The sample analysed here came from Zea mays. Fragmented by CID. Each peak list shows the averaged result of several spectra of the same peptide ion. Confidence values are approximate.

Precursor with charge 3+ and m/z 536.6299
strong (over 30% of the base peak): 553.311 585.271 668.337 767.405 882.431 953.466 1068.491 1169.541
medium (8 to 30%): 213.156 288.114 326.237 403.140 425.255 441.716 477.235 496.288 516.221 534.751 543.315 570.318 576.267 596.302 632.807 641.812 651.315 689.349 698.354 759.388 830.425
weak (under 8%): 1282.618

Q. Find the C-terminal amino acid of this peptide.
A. Arginine (R).

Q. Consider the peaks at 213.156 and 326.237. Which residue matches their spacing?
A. Subtraction gives 113.081, which matches the residue mass of leucine or isoleucine (L/I) (113.084).

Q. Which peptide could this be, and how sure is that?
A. IVILTDADVDGAHIR (prob. 0.99)

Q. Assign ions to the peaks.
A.
y(6)	668.337
y(5)	553.311
y(8)	882.431
y(7)	767.405
y(11)	1169.541
y(9)	953.466
y(10)	1068.491
y(11)²⁺	585.271
y(12)²⁺	641.812
int TDAD	403.140
y(10)²⁺	534.751
b(3)	326.237
y(13)²⁺	698.354
y(9)²⁺	477.235
y(3)	425.255
b(2)	213.156
y(11)-H2O²⁺	576.267
y(12)-H2O²⁺	632.807
y(6)-NH3	651.315
y(13)-H2O²⁺	689.349
y(4)	496.288
int TDA	288.114
y(8)²⁺	441.716
y(12)	1282.618

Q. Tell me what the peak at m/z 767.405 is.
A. Peak at m/z 767.405, assigned y(7): the last 7 residues (VDGAHIR), charge 1+.